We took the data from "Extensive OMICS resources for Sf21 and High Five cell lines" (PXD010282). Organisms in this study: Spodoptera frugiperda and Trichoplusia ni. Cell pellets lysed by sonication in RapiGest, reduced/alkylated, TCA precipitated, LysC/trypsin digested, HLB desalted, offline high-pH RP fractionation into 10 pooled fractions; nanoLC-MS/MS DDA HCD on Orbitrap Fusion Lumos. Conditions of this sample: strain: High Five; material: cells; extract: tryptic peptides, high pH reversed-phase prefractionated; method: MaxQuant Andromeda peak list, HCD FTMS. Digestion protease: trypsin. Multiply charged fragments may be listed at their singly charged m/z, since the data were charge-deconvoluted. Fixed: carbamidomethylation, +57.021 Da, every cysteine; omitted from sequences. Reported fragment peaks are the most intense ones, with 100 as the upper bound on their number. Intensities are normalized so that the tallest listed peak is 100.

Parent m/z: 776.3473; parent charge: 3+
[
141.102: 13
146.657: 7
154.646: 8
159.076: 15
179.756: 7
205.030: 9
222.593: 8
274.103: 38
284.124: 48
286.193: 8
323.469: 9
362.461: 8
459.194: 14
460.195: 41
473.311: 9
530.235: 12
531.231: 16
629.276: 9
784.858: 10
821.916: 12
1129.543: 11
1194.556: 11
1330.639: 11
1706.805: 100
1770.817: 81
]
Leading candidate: TGDPADPNTQHGPQIDELM[Oxidation]M[Oxidation]K, probability 60%
Neutral mass: 2326.020 Da
Explained peaks: b2 159.08 | b3 274.10 | internal-DPA 284.12 | y11 1330.64 | y15 1770.82